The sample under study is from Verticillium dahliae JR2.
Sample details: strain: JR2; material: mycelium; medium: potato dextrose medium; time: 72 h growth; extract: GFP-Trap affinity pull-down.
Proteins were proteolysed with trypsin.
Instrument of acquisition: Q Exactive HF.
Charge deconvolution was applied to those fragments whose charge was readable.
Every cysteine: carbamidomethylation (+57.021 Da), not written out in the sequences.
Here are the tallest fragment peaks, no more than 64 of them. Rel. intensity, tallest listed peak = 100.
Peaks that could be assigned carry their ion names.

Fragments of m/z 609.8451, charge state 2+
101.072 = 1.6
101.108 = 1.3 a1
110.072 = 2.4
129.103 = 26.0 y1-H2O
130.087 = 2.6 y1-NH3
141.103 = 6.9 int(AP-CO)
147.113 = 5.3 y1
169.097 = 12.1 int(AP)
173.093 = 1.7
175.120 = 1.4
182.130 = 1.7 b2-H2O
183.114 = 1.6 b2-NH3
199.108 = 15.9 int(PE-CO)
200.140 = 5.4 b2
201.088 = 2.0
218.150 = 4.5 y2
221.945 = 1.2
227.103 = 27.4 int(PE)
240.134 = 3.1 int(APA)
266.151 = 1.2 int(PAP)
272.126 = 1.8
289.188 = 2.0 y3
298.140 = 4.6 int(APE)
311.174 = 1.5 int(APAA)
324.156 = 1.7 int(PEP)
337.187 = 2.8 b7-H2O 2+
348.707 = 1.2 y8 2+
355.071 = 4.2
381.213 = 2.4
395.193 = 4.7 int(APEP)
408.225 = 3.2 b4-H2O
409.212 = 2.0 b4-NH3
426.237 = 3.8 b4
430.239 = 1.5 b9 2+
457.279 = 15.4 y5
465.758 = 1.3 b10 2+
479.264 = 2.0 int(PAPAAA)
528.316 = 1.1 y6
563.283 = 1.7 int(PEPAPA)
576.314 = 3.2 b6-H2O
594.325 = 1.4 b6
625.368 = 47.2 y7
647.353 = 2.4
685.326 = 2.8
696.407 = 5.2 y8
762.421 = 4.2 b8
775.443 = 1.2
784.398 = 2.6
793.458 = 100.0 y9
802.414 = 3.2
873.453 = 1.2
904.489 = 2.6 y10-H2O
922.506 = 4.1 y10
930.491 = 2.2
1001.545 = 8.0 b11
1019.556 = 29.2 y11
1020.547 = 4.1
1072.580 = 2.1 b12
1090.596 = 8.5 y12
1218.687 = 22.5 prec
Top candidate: KAPEPAPAPAAAK [0.99]
Formula: C55H91N15O16
Calculated mass: 1217.6768 Da
Matched intensity: 91%
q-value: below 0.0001
Protein's organism: Verticillium dahliae
Observed mass: 1217.676 Da
Order not fixed by the main ion series: none